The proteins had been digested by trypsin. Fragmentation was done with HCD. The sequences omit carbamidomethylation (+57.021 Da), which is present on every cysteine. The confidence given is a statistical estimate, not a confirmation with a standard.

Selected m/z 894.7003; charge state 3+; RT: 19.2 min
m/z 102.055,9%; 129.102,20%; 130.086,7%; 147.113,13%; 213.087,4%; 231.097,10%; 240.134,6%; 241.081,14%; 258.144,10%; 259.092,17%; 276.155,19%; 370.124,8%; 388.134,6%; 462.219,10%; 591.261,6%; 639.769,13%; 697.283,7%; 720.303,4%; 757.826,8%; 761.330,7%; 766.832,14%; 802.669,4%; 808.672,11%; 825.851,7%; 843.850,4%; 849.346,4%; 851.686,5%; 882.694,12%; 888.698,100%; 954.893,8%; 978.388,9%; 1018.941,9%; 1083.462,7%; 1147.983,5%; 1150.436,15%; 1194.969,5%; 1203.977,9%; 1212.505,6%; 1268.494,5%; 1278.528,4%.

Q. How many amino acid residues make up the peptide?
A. Number of residues: 22.

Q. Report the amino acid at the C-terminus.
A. Lysine [K].

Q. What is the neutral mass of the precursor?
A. Take the m/z, subtract 1.00728, multiply what remains by 3, and you get 2681.079 Da.

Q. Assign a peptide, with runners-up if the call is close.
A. EEEEEKEEEKDKGDEEEEGEEK (0.99)

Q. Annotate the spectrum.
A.
102.055: a1+
129.102: y1-H2O+
130.086: y1-NH3+
147.113: y1+
231.097: a2+
241.081: b2-H2O+
258.144: y2-H2O+
259.092: b2+
276.155: y2+
370.124: b3-H2O+
388.134: b3+
462.219: y4+
591.261: y5+
639.769: y11++
697.283: y12++
720.303: y6+
757.826: b12-H2O++
761.330: y13++
766.832: b12++
808.672: y20+++
825.851: y14++
843.850: b14-H2O++
849.346: y7+
851.686: y21+++
888.698: parent-H2O+++
954.893: y16++
978.388: y8+
1018.941: y17++
1083.462: y18++
1147.983: y19++
1150.436: y10+
1194.969: b20-H2O++
1203.977: b20++
1212.505: y20++
1268.494: b21++
1278.528: y11+